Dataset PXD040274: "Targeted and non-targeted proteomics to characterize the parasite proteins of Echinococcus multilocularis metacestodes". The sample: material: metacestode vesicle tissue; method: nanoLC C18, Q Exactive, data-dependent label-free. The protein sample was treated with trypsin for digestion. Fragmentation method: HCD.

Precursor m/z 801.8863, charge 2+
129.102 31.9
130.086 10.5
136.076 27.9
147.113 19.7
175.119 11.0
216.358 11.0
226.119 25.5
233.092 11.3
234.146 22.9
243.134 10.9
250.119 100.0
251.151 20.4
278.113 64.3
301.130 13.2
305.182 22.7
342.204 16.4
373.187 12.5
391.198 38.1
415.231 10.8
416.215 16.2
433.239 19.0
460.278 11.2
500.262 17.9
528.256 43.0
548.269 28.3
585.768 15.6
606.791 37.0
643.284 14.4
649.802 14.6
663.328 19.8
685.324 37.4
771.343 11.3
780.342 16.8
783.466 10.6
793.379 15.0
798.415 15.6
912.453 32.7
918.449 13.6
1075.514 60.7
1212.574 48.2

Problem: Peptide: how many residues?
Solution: It has 13 residues.

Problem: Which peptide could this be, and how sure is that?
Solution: NYLHYNLHDQASK 0.99

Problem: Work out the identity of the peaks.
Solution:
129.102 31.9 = y1-H2O
130.086 10.5 = y1-NH3
136.076 27.9 = Y immonium
147.113 19.7 = y1
175.119 11.0 = none
216.358 11.0 = none
226.119 25.5 = none
233.092 11.3 = none
234.146 22.9 = y2
243.134 10.9 = none
250.119 100.0 = a2
251.151 20.4 = internal LH
278.113 64.3 = b2
301.130 13.2 = internal HY
305.182 22.7 = y3
342.204 16.4 = none
373.187 12.5 = b3-H2O
391.198 38.1 = b3
415.231 10.8 = y4-H2O
416.215 16.2 = y4-NH3
433.239 19.0 = y4
460.278 11.2 = none
500.262 17.9 = a4
528.256 43.0 = b4
548.269 28.3 = y5
585.768 15.6 = b9^2+
606.791 37.0 = y10^2+
643.284 14.4 = none
649.802 14.6 = b10^2+
663.328 19.8 = y11^2+
685.324 37.4 = y6
771.343 11.3 = none
780.342 16.8 = none
783.466 10.6 = none
793.379 15.0 = precursor-NH3^2+
798.415 15.6 = y7
912.453 32.7 = y8
918.449 13.6 = b7
1075.514 60.7 = y9
1212.574 48.2 = y10